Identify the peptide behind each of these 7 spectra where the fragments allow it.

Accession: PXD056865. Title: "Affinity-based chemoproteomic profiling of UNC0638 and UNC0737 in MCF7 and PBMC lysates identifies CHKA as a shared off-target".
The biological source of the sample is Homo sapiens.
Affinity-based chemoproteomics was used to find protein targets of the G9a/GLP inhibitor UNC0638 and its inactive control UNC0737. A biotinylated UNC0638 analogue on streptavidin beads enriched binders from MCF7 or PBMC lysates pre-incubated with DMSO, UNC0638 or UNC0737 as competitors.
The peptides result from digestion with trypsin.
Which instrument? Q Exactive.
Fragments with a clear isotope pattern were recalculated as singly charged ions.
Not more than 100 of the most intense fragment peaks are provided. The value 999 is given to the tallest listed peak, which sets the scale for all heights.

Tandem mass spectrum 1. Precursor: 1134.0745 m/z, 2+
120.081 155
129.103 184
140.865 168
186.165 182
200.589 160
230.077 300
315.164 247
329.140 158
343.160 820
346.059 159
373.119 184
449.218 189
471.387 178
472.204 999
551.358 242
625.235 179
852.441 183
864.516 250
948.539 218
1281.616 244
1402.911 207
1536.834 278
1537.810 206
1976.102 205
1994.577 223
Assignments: 551.358 y4 | 864.516 y7 | 1536.834 y13 | 230.077 b2 | 343.160 b3 | 472.204 b4 | 129.103 y1-H2O | 315.164 a3
ID: (+43.01)-ADLEMQIESLTEELAYLKK
Reliability: 40%
Competing matches: other, 60%

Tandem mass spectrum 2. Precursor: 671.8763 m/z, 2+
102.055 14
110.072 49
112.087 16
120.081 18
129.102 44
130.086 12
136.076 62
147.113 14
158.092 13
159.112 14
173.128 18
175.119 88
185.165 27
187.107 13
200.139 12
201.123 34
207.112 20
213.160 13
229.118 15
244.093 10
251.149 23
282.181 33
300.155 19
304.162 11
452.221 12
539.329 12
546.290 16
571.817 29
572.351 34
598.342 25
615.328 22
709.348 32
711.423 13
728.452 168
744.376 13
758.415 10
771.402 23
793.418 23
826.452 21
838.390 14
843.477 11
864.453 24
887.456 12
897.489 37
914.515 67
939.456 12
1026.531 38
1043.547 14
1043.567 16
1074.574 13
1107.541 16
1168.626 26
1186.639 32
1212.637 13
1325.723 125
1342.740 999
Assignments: none made
ID: unidentified

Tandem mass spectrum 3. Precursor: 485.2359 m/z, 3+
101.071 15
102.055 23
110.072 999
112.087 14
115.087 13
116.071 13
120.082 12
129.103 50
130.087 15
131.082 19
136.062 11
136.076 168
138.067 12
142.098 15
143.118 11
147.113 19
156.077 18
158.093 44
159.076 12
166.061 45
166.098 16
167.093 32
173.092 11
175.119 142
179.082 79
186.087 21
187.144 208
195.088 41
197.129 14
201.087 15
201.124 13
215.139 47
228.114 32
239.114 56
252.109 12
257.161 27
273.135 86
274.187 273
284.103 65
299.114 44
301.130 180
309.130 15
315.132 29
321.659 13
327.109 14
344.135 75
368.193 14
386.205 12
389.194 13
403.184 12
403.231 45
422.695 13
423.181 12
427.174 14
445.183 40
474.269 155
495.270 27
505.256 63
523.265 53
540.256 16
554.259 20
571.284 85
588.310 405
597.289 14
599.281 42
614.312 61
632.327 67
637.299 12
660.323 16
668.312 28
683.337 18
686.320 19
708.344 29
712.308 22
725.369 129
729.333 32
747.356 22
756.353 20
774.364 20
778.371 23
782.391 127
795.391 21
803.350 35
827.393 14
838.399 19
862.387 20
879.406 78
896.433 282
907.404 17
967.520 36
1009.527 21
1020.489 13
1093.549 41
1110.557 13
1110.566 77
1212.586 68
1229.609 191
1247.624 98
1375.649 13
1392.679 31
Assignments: 175.119 y1 | 274.187 y2 | 403.231 y3 | 474.269 y4 | 588.310 y5 | 725.369 y6 | 782.391 y7 | 896.433 y8 | 1009.527 y9 | 1110.566 y10 | 1247.624 y11 | 344.135 b2 | 445.183 b3 | 729.333 b6 | 158.093 y1-NH3 | 257.161 y2-NH3 | 386.205 y3-NH3 | 571.284 y5-NH3 | 708.344 y6-NH3 | 879.406 y8-NH3 | 1229.609 y11-H2O | 427.174 b3-H2O | 540.256 b4-H2O | 712.308 b6-NH3 | 179.082 a1 | 167.093 internal GH-CO | 173.092 internal AE-CO | 186.087 internal NA | 187.144 internal TI-CO | 195.088 internal GH | 197.129 internal TI-H2O | 201.087 internal AE | 215.139 internal TI | 239.114 internal HT | 252.109 internal HN | 309.130 internal NGH | 315.132 internal NAE | 102.055 Imm-E | 110.072 Imm-H | 112.087 Imm-R-NH3 | 136.076 Imm-Y
ID: (+43.01)-YHTINGHNAEVR
Reliability: 90%
Competing matches: none close
Molecular formula: C61H92N22O20 | Protein match: Heterogeneous nuclear ribonucleoproteins A2/B1 (HNRNPA2B1, P22626)

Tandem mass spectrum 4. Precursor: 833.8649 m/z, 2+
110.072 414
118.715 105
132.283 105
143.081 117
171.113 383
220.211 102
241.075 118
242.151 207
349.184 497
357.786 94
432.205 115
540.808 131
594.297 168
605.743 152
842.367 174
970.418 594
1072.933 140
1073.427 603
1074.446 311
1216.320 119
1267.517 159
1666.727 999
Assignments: 349.184 y3 | 842.367 y8 | 970.418 y10 | 1073.427 y11 | 605.743 y12++ | 1267.517 y13 | 171.113 b2 | 242.151 b3 | 594.297 b7 | 1666.727 precursor | 143.081 internal AA | 241.075 internal HC | 110.072 Imm-H
ID: VAAASGHCGAFSGSDSSR
Reliability: 90%
Competing matches: none close
Molecular formula: C66H103N23O26S | Protein match: Constitutive coactivator of PPAR-gamma-like protein 1 (FAM120A, Q9NZB2)

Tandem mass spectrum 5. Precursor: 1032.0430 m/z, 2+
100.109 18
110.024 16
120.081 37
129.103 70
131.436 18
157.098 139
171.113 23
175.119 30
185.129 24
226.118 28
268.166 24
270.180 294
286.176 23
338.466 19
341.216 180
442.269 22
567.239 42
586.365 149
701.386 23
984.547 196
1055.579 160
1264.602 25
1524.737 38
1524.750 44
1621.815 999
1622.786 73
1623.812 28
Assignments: 175.119 y1 | 586.365 y5 | 701.386 y6 | 984.547 y9 | 1055.579 y10 | 1524.750 y14 | 1621.815 y15 | 157.098 b1 | 270.180 b2 | 341.216 b3 | 442.269 b4 | 129.103 a1 | 185.129 internal LA | 226.118 internal PQ | 268.166 internal LAT-H2O | 286.176 internal LAT | 567.239 internal PPQED
ID: (+43.01)-ILATPPQEDAPSVDIANIR
Reliability: 85%
Competing matches: other, 15%
Molecular formula: C89H147N25O31 | Protein match: Transketolase (TKT, P29401)

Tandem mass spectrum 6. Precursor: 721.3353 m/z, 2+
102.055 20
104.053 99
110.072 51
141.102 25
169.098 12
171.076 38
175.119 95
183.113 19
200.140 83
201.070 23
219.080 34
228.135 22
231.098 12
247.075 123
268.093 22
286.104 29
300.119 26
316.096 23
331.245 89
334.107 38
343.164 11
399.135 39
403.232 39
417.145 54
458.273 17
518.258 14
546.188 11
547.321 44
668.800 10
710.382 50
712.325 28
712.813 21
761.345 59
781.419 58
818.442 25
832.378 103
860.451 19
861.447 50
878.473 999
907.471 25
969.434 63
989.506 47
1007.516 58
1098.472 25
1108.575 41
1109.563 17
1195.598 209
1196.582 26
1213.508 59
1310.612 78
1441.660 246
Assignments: 175.119 y1 | 331.245 y2 | 547.321 y4 | 710.382 y5 | 781.419 y6 | 878.473 y7 | 1007.516 y8 | 1195.598 y10 | 1310.612 y11 | 247.075 b2 | 334.107 b3 | 861.447 y7-NH3 | 989.506 y8-H2O | 316.096 b3-H2O | 417.145 b4-H2O | 546.188 b5-H2O | 219.080 a2 | 712.325 precursor-H2O++ | 1441.660 precursor | 141.102 internal PA-CO | 169.098 internal PA | 231.098 internal TE | 102.055 Imm-E | 104.053 Imm-M
ID: MDSTEPAYSEK(+28.03)R
Reliability: 90%
Competing matches: none close
Molecular formula: C60H96N16O23S | Protein match: Elongation factor 1-alpha 2 (EEF1A2, Q05639)

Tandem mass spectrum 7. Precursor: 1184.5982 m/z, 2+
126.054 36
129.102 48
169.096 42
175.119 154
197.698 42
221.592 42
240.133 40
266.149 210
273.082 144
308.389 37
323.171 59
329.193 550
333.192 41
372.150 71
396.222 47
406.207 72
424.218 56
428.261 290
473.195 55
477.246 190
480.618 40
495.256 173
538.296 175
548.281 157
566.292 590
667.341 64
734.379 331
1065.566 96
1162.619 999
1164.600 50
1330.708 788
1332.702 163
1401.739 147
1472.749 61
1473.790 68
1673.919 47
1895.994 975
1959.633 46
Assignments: 175.119 y1 | 329.193 y3 | 428.261 y4 | 1065.566 y10 | 1162.619 y11 | 1330.708 y13 | 1401.739 y14 | 1895.994 y20 | 273.082 b3 | 372.150 b4 | 473.195 b5 | 169.096 internal PA | 240.133 internal AAP | 266.149 internal PPA | 323.171 internal PPAG | 424.218 internal PPAGT | 495.256 internal PPAGTA
ID: (+43.01)-GDGVTPPAGTAAPAPPPLSQDVPGR
Reliability: 35%
Competing matches: other, 65%